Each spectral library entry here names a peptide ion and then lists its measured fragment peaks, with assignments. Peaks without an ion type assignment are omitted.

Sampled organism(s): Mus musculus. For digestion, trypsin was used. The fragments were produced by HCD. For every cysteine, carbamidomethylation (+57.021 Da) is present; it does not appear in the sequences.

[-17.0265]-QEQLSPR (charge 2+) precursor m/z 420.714
m/z 173.1289 y 7 id LS-CO internal
m/z 175.1189 y 34 id y1
m/z 201.1246 y 4 id LS internal
m/z 213.0876 y 14 id a2
m/z 223.0728 y 5 id b2-H2O
m/z 240.0976 y 7 id EQ-H2O internal
m/z 241.0807 y 30 id b2
m/z 255.1458 y 16 id y2-NH3
m/z 258.1090 y 10 id EQ internal
m/z 272.1714 y 55 id y2
m/z 291.6722 y 16 id y5-H2O++
m/z 341.1472 y 4 id a3
m/z 342.1754 y 6 id y3-NH3
m/z 351.1296 y 6 id b3-H2O
m/z 359.2037 y 100 id y3
m/z 369.1400 y 61 id b3
m/z 472.2877 y 56 id y4
m/z 583.3185 y 17 id y5-NH3
m/z 600.3475 y 15 id y5
Conf.: 99%

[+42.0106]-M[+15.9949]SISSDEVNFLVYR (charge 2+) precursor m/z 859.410
m/z 120.0812 y 13 id immonium F
m/z 162.0590 y 5 id a1
m/z 173.1291 y 36 id SI-CO internal
m/z 175.1185 y 22 id y1
m/z 190.0532 y 83 id b1
m/z 201.1234 y 19 id SI internal
m/z 259.0748 y 58 id b2-H2O
m/z 277.0849 y 47 id b2
m/z 288.1571 y 11 id SIS internal
m/z 338.1822 y 30 id y2
m/z 362.1781 y 6 id a3
m/z 372.1591 y 26 id b3-H2O
m/z 390.1732 y 11 id b3
m/z 419.1427 y 5 id SSDE internal
m/z 437.2505 y 20 id y3
m/z 459.1860 y 5 id b4-H2O
m/z 477.1989 y 6 id b4
m/z 550.3337 y 16 id y4
m/z 697.4033 y 14 id y5
m/z 744.3005 y 5 id b7-CH4SO
m/z 811.4387 y 32 id y6
m/z 910.5163 y 14 id y7
m/z 1039.5543 y 31 id y8
m/z 1154.5829 y 19 id y9
m/z 1241.6136 y 32 id y10
m/z 1310.6499 y 6 id y11-H2O
m/z 1328.6490 y 100 id y11
m/z 1528.7655 y 16 id y13
Conf.: 99%